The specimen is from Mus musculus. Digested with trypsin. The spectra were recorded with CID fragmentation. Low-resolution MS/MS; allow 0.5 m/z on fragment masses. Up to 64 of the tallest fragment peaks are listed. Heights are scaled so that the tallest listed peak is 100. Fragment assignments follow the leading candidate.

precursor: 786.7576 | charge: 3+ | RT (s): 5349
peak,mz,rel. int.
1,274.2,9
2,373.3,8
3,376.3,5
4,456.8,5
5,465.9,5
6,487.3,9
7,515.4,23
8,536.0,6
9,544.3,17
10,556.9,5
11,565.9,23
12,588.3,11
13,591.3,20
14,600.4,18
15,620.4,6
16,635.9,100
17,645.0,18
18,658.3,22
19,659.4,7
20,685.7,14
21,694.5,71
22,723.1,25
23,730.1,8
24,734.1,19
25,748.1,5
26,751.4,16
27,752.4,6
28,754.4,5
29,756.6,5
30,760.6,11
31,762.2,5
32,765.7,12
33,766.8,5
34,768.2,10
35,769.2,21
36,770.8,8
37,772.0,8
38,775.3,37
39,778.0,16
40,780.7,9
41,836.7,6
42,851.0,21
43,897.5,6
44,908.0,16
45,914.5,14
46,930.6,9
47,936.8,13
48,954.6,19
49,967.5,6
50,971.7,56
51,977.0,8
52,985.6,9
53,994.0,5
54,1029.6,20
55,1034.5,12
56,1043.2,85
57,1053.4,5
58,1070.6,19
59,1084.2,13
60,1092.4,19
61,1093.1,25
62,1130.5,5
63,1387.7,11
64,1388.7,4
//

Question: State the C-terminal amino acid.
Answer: Arginine, written R.

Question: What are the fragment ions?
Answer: b11-H2O++ (635.9) | b19++ (1043.2) | b12++ (694.5) | y9 (971.7) | b13++ (723.1) | b20++ (1093.1) | b9++ (565.9) | b8++ (515.4) | y6 (658.3) | b8 (1029.6) | y10 (1070.6) | y9-NH3 (954.6) | b10-H2O++ (600.4) | b11++ (645.0) | y5 (544.3) | b14-H2O++ (778.0) | b16++ (908.0) | y8 (914.5) | y19++ or b17++ (936.8) | b3 (588.3) | b12 (1387.7) | b7 (930.6) | y2 (274.2) | y4 or b2 (487.3) | y3 (373.3) | b4 (659.4) | y10++ (536.0) | y8-NH3 (897.5) | b9 (1130.5) | b12 isotope (1388.7)

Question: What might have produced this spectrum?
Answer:
1) (tmt)-QETAASLVTSAVGQQNGNVVR 0.99

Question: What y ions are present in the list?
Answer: y2, y3, y5, y6, y8, y9 and y10.

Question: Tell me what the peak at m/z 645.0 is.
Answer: Peak at m/z 645.0, assigned b11++: the first 11 residues (QETAASLVTSA), charge 2+.